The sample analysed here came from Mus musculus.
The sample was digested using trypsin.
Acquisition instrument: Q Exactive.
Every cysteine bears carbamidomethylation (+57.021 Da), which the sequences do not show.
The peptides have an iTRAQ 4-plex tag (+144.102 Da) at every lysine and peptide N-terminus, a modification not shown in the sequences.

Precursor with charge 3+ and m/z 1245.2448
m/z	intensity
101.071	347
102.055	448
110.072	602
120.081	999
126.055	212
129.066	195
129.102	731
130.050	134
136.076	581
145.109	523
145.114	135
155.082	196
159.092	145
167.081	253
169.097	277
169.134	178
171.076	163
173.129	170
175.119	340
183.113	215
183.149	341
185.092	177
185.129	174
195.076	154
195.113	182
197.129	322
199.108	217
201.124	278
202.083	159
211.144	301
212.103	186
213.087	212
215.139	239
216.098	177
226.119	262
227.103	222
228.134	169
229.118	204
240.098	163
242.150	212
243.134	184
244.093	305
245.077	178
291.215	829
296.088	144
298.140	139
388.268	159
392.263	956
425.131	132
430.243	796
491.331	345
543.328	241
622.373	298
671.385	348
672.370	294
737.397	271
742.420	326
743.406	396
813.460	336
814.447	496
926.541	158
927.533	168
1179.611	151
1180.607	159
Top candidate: IGDLQAAIEDEMES(ph)DENEDLINSLQDMVTK
Assignment confidence: favoured, 65%
Not ruled out: IGDLQAAIEDEMESDENEDLINS(ph)LQDMVTK [outside chance, 25%]
Protein's organism: Mus musculus
Peak assignments, assuming the first: 101.071 = imm. Q | 102.055 = imm. E | 145.109 = tag ion | 291.215 = y1 | 392.263 = y2 | 430.243 = b3 | 491.331 = y3 | 543.328 = b4 | 622.373 = y4 | 671.385 = b5 | 737.397 = y5 | 742.420 = b6 | 813.460 = b7 | 926.541 = b8 | 1179.611 = y9 | 1180.607 = y9 isotope